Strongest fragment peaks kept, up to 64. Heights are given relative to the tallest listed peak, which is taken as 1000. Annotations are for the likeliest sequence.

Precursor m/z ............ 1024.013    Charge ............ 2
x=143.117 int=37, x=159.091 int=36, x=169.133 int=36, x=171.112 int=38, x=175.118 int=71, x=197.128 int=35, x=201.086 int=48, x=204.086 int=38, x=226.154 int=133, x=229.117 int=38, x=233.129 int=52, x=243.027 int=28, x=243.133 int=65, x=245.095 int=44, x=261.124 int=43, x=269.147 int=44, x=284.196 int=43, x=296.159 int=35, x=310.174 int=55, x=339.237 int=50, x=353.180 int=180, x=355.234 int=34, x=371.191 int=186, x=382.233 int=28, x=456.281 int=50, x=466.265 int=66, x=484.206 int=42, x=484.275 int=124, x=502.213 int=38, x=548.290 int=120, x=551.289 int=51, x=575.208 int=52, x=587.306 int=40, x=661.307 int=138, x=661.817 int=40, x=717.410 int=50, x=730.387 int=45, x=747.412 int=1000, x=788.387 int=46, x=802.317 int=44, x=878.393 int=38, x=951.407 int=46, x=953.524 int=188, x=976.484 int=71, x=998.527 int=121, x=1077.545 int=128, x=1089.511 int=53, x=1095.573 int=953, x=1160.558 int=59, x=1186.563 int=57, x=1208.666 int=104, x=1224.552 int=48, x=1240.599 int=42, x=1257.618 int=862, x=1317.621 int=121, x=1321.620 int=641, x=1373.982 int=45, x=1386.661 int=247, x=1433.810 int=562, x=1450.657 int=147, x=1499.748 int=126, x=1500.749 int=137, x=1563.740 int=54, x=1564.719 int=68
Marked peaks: 175.118 is y1, 201.086 is b2, 284.196 is internal IGL, 296.159 is b3-H2O, 353.180 is b4-H2O, 355.234 is internal AIGL, 371.191 is b4, 456.281 is a5, 466.265 is b5-H2O, 484.275 is b5, 551.289 is y4, 575.208 is internal PM(+15.99)TND, 661.307 is y11 2+, 730.387 is y6-NH3, 747.412 is y6, 976.484 is y8, 1160.558 is y10-CH4SO, 1224.552 is y10, 1257.618 is y11-CH4SO, 1321.620 is y11, 1386.661 is y12-CH4SO, 1450.657 is y12, 1499.748 is y13-CH4SO, 1500.749 is y13-CH4SO 13C, 1563.740 is y13
Possible sequences: {"EAIGLLEPM(+15.99)TNDPVNYVR": 0.99}
Mods: oxidation on M9
Calculated monoisotopic mass: 2046.0092 Da
Explained intensity: 55%
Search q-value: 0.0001
From protein: PSMD1 (MEDL_53867, A0A8S3U7V1)
Position in protein: 61-78
Protein's organism: Mytilus edulis
Residues the ladder does not order: E1-A2, I3-G4, M9-T10, N11-D12, P13-V14, N15-V17
Likely also present: GTIDDIPKLPPLPGTETQR (2+), giving 502.213 is b5, 788.387 is y7, 953.524 is b9, 998.527 is y9, 1095.573 is y10, 1208.666 is y11, 1433.810 is y13

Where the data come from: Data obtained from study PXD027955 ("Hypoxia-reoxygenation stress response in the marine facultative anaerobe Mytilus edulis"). Sampled organism(s): Mytilus edulis. The sample: material: digestive gland mitochondria; extract: phosphoprotein enrichment; treatment: hypoxia-reoxygenation (10 min anoxia, 15 min reoxygenation). Protein cleavage by trypsin. Instrument of acquisition: Q Exactive.